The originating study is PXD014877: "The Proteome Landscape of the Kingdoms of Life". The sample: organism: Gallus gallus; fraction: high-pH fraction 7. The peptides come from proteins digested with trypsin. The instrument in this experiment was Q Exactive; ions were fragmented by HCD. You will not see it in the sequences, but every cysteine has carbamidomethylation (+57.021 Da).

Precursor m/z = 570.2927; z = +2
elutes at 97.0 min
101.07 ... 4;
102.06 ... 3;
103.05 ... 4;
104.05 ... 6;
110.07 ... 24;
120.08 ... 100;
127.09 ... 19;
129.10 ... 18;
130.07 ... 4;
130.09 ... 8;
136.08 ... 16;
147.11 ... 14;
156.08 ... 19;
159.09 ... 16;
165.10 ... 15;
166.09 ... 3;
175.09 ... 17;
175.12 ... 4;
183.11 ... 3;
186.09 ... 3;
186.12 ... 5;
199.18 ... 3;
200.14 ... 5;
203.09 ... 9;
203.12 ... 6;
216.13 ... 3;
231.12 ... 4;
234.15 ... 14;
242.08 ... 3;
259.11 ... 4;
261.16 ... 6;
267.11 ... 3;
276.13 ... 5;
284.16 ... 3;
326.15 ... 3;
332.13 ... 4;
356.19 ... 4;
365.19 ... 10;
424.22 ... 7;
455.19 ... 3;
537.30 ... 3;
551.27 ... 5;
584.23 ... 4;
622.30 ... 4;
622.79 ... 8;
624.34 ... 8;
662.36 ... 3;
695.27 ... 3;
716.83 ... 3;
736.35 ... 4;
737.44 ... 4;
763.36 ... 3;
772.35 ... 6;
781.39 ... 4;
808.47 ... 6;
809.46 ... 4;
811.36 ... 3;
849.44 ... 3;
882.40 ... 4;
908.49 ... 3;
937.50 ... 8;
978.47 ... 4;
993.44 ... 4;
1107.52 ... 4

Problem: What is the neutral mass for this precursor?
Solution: First m/z − 1.00728, then × 2: 1138.571 Da.

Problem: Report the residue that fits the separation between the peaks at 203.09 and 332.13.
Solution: The residue mass of glutamate (E) is 129.04, which matches the gap of 129.04.

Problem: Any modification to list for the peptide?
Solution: Modifications to report: none.

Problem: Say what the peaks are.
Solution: 147.11 y1 +K; 261.16 y2 +N; 424.22 y3 +Y; 537.30 y4 +L; 624.34 y5 +S; 937.50 y8 +EAL; 203.09 b2 +AM; 332.13 b3 +E; 129.10 y1-H2O; 130.09 y1-NH3; 175.09 a2; 102.06 imm. E; 104.05 imm. M; 136.08 imm. Y

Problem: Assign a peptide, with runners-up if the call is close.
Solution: AMEALSLYNK (very strong)
Likely co-fragmented peptide: FQSTHEELNAWMSK (3+, m/z 569.93): 234.15 y2; 276.13 b2; 365.19 y3; 551.27 y4; 622.30 y5; 849.44 y7; 978.47 y8; 1107.52 y9